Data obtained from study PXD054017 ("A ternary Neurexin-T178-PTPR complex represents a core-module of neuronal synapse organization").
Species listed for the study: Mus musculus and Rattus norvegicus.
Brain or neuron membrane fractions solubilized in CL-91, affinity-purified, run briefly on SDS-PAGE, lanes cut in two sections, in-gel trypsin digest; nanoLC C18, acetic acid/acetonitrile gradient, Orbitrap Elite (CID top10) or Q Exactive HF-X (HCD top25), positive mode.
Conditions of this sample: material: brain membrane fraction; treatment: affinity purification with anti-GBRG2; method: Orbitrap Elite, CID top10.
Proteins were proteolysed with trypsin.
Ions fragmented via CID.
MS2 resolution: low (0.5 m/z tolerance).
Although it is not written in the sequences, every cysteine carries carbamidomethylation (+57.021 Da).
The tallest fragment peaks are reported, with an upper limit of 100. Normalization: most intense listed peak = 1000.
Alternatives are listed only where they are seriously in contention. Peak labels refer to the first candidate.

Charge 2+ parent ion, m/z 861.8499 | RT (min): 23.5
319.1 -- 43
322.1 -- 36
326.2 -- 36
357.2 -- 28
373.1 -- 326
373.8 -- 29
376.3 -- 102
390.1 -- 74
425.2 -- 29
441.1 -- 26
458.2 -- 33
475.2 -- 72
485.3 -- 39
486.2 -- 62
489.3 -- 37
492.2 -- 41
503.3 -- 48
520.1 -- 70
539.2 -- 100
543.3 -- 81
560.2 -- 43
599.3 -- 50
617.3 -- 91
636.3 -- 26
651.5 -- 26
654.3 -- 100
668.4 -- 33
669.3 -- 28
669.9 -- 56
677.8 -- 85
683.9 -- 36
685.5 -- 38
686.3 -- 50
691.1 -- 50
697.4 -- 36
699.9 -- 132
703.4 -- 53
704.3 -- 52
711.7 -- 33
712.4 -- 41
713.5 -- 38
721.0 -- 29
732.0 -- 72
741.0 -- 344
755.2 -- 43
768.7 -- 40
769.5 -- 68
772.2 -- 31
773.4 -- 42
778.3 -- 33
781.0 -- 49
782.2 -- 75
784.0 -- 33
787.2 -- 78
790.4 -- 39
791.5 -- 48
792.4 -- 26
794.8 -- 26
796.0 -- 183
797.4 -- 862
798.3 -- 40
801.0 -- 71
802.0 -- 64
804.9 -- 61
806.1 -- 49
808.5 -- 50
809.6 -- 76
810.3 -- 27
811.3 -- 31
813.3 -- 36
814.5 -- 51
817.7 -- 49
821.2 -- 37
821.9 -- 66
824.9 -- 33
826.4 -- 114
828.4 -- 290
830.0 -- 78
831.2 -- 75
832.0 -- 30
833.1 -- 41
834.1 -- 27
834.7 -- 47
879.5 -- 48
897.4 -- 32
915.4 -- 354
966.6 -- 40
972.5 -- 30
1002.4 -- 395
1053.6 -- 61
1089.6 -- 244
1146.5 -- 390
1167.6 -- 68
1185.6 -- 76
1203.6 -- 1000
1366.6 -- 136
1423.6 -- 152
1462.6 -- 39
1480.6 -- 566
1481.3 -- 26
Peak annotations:
319.1 → y3
376.3 → y4
539.2 → y5
654.3 → y6
828.4 → y8
915.4 → y9
1002.4 → y10
1089.6 → y11
1146.5 → y12
1203.6 → y13
1366.6 → y14
1423.6 → y15
1480.6 → y16
741.0 → y16++
357.2 → b4
808.5 → b9
636.3 → y6-H2O
811.3 → y8-NH3
897.4 → y9-H2O
1185.6 → y13-H2O
1462.6 → y16-H2O
796.0 → y17-H2O++
503.3 → b5-NH3
560.2 → b6-NH3
617.3 → b7-NH3
703.4 → b8-H2O
790.4 → b9-H2O
Call: NQGGYGGSSSSSS[Formyl]YGSGR, more likely than not, 80%; NQGGYGGSSSS[Formyl]SSYGSGR, less likely, 5%
Precursor neutral mass: 1721.685 Da